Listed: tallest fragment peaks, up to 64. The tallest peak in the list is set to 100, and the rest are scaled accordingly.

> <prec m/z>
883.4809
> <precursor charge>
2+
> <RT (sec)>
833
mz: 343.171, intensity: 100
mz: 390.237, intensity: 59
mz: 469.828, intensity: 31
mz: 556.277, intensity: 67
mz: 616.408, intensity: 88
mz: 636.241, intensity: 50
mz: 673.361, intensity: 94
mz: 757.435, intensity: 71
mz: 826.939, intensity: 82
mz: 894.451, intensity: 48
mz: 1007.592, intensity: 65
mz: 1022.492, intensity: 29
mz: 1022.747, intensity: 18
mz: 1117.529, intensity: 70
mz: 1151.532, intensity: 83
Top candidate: LLYLLQQETSSTELK [0.90]
Mods: none; Explained intensity: 32%; Bond coverage: 5 of 14; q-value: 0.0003; Source protein: Armadillo repeat-containing protein 8 (Armc8, Q9DBR3); Protein positions: 66-80; Species: Mus musculus; Precursor neutral mass: 1764.947 Da
Matched peaks:
  616.408 b5
  826.939 y14^2
  390.237 b3
  894.451 y8
  1022.492 y9

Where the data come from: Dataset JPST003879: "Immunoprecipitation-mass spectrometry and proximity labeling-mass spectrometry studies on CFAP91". The sample analysed here came from Mus musculus. Sample conditions: method: nanoLC-MS/MS, timsTOF Pro. Protease used: trypsin.